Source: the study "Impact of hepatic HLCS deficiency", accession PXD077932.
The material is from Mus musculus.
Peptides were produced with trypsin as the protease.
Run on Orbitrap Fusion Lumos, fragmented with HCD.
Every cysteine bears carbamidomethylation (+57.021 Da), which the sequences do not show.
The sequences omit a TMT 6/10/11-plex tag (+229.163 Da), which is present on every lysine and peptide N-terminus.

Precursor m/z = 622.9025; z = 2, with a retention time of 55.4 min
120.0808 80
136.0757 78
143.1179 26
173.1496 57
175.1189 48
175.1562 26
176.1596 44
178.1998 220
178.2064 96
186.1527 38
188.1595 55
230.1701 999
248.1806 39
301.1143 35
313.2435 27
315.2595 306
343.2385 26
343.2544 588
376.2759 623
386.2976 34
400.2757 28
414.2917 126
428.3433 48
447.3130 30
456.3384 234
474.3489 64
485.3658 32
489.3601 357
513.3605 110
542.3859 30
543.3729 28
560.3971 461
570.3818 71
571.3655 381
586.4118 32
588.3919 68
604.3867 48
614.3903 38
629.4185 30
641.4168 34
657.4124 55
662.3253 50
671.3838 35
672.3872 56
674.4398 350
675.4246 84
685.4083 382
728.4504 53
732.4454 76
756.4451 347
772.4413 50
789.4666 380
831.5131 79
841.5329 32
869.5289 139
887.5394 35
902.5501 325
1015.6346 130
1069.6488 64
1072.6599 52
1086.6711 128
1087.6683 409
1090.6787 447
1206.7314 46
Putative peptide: LAVQDLK
Estimated confidence: 95%
Mods: only the fixed ones; Theoretical neutral mass: 1243.7906 Da; Precursor error: -0.1 ppm; Measured neutral mass: 1243.790 Da
Peak identities:
120.0808 80 ?
136.0757 78 ?
143.1179 26 ?
173.1496 57 ?
175.1189 48 ?
175.1562 26 ?
176.1596 44 ?
178.1998 220 ?
178.2064 96 ?
186.1527 38 ?
188.1595 55 ?
230.1701 999 intact tag
248.1806 39 ?
301.1143 35 ?
313.2435 27 ?
315.2595 306 a1
343.2385 26 ?
343.2544 588 b1
376.2759 623 y1
386.2976 34 a2
400.2757 28 ?
414.2917 126 b2
428.3433 48 ?
447.3130 30 ?
456.3384 234 ?
474.3489 64 ?
485.3658 32 a3
489.3601 357 y2
513.3605 110 b3
542.3859 30 ?
543.3729 28 ?
560.3971 461 ?
570.3818 71 ?
571.3655 381 ?
586.4118 32 ?
588.3919 68 ?
604.3867 48 y3
614.3903 38 precursor-NH3 2+
629.4185 30 ?
641.4168 34 b4
657.4124 55 ?
662.3253 50 ?
671.3838 35 ?
672.3872 56 ?
674.4398 350 ?
675.4246 84 ?
685.4083 382 ?
728.4504 53 a5
732.4454 76 y4
756.4451 347 b5
772.4413 50 ?
789.4666 380 ?
831.5131 79 y5
841.5329 32 a6
869.5289 139 b6
887.5394 35 ?
902.5501 325 y6
1015.6346 130 ?
1069.6488 64 ?
1072.6599 52 ?
1086.6711 128 ?
1087.6683 409 ?
1090.6787 447 ?
1206.7314 46 ?